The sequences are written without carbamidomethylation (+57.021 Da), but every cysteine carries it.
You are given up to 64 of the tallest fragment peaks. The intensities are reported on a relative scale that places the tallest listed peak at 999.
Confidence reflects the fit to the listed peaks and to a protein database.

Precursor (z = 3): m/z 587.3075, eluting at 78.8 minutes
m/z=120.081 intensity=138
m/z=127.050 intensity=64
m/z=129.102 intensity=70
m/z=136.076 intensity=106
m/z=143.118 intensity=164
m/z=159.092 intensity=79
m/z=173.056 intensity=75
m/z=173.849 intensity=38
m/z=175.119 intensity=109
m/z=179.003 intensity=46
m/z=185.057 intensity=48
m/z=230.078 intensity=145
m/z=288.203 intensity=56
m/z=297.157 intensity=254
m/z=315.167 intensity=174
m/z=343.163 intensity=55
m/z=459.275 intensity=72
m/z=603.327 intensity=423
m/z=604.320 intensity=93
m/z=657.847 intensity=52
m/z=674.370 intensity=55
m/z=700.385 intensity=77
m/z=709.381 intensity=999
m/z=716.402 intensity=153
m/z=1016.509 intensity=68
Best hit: GDGIPDRFSVLGSGLNR, 0.90
Formula: C75H122N24O25
Calculated mass: 1758.9013 Da
Share of listed intensity explained: 67%
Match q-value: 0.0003
Protein: Immunoglobulin lambda variable 9-49 (IGLV9-49, A0A0B4J1Y8)
Protein positions: 79-95
Fragment annotation: 175.119 is y1 | 459.275 is y4 | 603.327 is y6 | 716.402 is y7 | 709.381 is y13^2+ | 173.056 is b2 | 230.078 is b3 | 343.163 is b4 | 700.385 is y13-18^2+ | 315.167 is a4 | 120.081 is imm(F)

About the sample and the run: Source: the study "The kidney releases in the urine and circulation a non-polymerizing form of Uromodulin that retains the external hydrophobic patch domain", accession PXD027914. Sample source (organism): Homo sapiens. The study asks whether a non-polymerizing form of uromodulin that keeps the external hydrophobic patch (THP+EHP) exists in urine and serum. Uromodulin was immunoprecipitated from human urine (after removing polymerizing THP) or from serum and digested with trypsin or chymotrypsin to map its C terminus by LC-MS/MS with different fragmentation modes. Experimental condition: material: urine; method: Orbitrap Exploris 480, FAIMS 3 compensation voltages, 180 min gradient. enzyme=trypsin. Fragmentation: HCD.